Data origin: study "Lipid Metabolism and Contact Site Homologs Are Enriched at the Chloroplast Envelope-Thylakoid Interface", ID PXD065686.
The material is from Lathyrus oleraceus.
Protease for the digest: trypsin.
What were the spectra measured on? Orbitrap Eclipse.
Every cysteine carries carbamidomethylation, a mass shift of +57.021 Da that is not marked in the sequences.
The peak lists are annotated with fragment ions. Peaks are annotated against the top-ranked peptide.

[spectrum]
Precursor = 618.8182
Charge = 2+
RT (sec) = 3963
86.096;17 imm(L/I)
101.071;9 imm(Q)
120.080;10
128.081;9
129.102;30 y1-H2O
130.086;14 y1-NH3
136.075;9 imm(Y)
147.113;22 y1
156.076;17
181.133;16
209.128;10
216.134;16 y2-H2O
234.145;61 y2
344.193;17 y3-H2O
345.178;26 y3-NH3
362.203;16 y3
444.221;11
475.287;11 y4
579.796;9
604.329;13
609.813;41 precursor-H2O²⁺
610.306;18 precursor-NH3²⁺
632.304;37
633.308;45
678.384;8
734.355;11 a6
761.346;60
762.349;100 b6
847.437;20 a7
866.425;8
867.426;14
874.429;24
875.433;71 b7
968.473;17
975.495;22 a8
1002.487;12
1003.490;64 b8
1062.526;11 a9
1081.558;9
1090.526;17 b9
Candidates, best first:
* [Gln->pyro-Glu]-QVIM[Oxidation]QYIQSK: 90%
Formula: C55H89N13O17S | Mass error: -0.1 ppm | Matched intensity: 65% | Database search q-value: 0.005 | Protein match: SP-RING-type domain-containing protein (KIW84_056753, A0A9D5AMZ6) | Protein positions: 184-193 | Organism: Pisum sativum | Residues the ladder does not order: Q1-Y6